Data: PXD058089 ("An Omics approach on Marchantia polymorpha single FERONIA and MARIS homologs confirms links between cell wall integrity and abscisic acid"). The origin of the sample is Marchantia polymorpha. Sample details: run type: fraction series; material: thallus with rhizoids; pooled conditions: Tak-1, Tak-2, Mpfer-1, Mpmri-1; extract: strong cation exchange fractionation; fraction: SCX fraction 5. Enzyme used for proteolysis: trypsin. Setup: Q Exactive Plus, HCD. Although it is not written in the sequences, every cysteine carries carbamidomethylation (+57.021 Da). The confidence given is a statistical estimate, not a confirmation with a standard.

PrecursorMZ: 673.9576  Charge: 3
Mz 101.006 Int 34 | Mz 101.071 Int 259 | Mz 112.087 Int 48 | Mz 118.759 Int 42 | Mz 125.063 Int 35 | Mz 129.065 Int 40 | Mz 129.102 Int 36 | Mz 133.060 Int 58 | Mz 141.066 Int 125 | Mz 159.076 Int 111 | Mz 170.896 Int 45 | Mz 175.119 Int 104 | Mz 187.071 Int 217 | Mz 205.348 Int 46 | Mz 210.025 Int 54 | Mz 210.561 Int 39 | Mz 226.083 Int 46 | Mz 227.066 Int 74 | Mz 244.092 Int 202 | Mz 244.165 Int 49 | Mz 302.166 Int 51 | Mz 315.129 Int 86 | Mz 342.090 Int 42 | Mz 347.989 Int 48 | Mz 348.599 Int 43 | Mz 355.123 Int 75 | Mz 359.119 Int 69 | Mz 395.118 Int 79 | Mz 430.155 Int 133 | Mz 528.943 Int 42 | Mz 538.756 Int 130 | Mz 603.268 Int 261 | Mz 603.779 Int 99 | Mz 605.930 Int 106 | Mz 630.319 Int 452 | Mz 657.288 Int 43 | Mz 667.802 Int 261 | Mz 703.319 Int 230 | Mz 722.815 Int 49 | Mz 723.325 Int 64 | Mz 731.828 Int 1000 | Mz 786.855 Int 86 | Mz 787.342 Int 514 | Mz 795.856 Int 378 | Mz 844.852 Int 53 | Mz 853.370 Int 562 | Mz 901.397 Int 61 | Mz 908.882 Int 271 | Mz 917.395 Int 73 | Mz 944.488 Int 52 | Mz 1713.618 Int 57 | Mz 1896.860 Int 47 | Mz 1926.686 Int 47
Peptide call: ADQDQGAEESAAEDQSGRR (secure)
Chemical formula: C76H122N28O37
Bonds covered: 9 of 18
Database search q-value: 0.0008
From protein: Pentacotripeptide-repeat region of PRORP domain-containing protein (AXG93_4324s1350, A0A176VZX7)
Protein positions: 117-135
Measured neutral mass: 2018.851 Da
Residues whose order the peaks leave open: A1-D2, S10-D14, Q15-R18
Annotation: immonium Q = 101.07, immonium R-NH3 = 112.09, int GA = 129.07, a2+ = 159.08, y1+ = 175.12, b2+ = 187.07, int DQ = 244.09, y5++ = 302.17, b3+ = 315.13, int DQD = 359.12, b4+ = 430.16, y10++ = 538.76, y12++ = 667.80, y13++ = 703.32, y14-H2O++ = 722.82, y14++ = 731.83, y15-H2O++ = 786.86, y15-NH3++ = 787.34, y15++ = 795.86, y16-NH3++ = 844.85, y16++ = 853.37, y17-NH3++ = 908.88, y17++ = 917.40